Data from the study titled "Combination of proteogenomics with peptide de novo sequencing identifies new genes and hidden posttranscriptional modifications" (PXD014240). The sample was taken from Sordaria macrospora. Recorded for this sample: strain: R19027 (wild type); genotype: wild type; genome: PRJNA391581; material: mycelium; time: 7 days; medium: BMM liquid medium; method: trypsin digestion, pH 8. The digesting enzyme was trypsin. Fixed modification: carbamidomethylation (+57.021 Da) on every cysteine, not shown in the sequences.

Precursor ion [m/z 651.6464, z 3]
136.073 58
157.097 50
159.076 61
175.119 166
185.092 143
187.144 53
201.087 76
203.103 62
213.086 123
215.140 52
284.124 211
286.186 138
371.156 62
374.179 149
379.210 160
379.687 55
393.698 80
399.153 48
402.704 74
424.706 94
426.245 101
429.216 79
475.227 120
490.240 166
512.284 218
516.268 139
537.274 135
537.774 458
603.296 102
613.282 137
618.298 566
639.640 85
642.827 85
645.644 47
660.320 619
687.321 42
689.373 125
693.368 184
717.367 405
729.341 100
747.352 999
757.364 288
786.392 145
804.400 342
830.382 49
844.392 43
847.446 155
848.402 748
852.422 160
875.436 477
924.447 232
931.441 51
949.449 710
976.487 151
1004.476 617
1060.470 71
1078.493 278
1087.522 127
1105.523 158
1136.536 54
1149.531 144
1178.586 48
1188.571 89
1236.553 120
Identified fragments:
- 175.12: y1+
- 379.21: y3+
- 516.27: y4+
- 603.30: y5+
- 660.32: y6+
- 747.35: y7+
- 374.18: y7++
- 848.40: y8+
- 424.71: y8++
- 949.45: y9+
- 475.23: y9++
- 1078.49: y10+
- 1149.53: y11+
- 1236.55: y12+
- 490.24: b4+
- 618.30: b5+
- 717.37: b6+
- 804.40: b7+
- 402.70: b7++
- 875.44: b8+
- 1004.48: b9+
- 1105.52: b10+
- 729.34: y7-H2O+
- 830.38: y8-H2O+
- 931.44: y9-H2O+
- 1060.47: y10-H2O+
- 786.39: b7-H2O+
- 393.70: b7-H2O++
- 429.22: b8-H2O++
- 1087.52: b10-H2O+
- 1188.57: b11-H2O+
- 689.37: a6+
- 847.45: a8+
- 976.49: a9+
- 645.64: precursor-H2O+++
- 159.08: int SA
- 185.09: int TT-H2O
- 201.09: int AE
- 203.10: int TT
Call: ARFDQVSAETTSGSHGFR (confident)
Mods: none
Elemental formula: C82H125N27O29
Precursor mass error: +1.9 ppm
Explained intensity: 74%
Organism: Sordaria macrospora
Neutral mass: 1951.917 Da